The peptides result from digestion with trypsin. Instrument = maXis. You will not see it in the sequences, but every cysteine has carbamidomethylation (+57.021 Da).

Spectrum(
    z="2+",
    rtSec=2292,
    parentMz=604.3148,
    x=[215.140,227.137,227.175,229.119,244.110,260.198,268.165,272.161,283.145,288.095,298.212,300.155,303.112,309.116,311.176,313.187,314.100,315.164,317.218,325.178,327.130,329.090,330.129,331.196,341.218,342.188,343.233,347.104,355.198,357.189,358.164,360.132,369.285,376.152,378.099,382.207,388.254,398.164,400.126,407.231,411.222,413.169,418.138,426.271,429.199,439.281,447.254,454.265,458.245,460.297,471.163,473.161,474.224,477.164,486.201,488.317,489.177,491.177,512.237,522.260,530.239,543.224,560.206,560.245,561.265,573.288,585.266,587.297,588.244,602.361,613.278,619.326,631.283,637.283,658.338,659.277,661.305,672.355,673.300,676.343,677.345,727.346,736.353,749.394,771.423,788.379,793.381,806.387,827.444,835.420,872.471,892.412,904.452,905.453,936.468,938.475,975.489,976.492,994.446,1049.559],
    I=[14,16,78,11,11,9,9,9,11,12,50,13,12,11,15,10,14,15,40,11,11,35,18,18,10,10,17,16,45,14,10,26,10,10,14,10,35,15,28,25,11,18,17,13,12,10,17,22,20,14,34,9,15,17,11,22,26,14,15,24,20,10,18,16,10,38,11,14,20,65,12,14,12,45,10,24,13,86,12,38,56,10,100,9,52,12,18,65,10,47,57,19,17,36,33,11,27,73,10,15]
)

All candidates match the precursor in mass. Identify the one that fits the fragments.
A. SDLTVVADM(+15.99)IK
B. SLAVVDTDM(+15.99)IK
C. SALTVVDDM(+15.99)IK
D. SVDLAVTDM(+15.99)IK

C = SALTVVDDM(+15.99)IK. The matched b and y ions number 3 for A, 5 for B, 9 for C and 3 for D.

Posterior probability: 99%
Interpreted peaks: 736.35 y6, 672.36 y6-64, 872.47 y8-64, 771.42 y7-64, 835.42 y7, 355.20 b4-18, 637.28 y5, 573.29 y5-64, 936.47 y8, 407.23 y3, 522.26 y4, 454.27 b5-18, 343.23 y3-64, 1049.56 y9, 260.20 y2, 272.16 b3